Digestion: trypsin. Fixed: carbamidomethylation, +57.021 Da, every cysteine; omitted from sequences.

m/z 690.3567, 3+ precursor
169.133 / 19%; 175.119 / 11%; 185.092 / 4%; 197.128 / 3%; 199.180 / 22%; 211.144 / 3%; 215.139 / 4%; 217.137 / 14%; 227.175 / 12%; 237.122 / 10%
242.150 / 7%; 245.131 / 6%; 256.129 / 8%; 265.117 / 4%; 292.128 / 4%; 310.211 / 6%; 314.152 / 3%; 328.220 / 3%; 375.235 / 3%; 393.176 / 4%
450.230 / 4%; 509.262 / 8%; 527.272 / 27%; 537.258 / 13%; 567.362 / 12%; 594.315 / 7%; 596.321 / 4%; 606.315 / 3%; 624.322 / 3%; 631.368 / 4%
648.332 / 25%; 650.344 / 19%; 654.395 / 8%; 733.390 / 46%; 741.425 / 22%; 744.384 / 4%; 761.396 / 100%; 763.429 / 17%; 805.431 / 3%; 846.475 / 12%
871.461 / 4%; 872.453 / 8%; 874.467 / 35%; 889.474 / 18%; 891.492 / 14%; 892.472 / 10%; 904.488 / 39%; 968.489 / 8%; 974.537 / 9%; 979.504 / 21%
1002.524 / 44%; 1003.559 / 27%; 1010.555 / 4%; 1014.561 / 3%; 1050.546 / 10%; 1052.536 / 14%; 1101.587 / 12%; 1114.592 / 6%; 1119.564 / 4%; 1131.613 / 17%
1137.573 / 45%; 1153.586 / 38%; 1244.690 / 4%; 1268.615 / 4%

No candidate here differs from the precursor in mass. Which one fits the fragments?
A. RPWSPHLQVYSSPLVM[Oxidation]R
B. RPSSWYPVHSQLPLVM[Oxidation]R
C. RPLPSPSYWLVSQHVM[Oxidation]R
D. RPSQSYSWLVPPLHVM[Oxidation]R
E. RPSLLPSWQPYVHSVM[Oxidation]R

The answer is A. b and y ions matched: 10 for A, 3 for B, 3 for C, 2 for D and 4 for E.

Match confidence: very likely
Peaks accounted for: 761.396 is b6; 733.390 is a6; 1002.524 is b8; 904.488 is y8-CH4SO; 874.467 is b7; 527.272 is b4; 1003.559 is y9-CH4SO; 741.425 is y7-CH4SO; 1131.613 is y10-CH4SO; 1101.587 is b9; 567.362 is y5-CH4SO; 846.475 is a7; 175.119 is y1; 1050.546 is y9-NH3; 974.537 is a8; 654.395 is y6-CH4SO; 509.262 is b4-H2O; 968.489 is y8; 310.211 is int PLV; 631.368 is y5; 606.315 is b5-H2O; 805.431 is y7; 624.322 is b5
Probably co-isolated: IITYQIGSELSR/2 at m/z 690.38, with 227.175 is b2; 328.220 is b3; 375.235 is y3; 648.332 is y6; 889.474 is y8; 1052.536 is y9; 1153.586 is y10